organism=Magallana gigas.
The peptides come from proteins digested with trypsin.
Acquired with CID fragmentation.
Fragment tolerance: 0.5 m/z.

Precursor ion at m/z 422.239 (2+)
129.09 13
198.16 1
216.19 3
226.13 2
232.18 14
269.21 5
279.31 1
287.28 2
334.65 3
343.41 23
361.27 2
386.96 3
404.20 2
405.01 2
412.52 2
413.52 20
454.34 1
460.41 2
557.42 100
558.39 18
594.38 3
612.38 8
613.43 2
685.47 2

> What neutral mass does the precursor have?
Multiplying (m/z − 1.00728) by 2 gives a neutral mass of 842.463 Da.

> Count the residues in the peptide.
Residues: 8.

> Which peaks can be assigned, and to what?
y2 = 232.18, y3 = 361.27, y5 = 557.42, y6^2 = 343.41, y7^2 = 386.96, b3 = 287.28, b6 = 612.38, b3-H2O = 269.21, b6-H2O = 594.38, parent-H2O^2 = 413.52, y5 M+1 = 558.39, b6 M+1 = 613.43

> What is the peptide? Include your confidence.
ASKPVEGR, probability 0.99

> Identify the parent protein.
NADH dehydrogenase [ubiquinone] iron-sulfur protein 6, mitochondrial (CGI_10019857, K1PZ70), residues 21 to 28.

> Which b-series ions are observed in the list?
b3 and b6.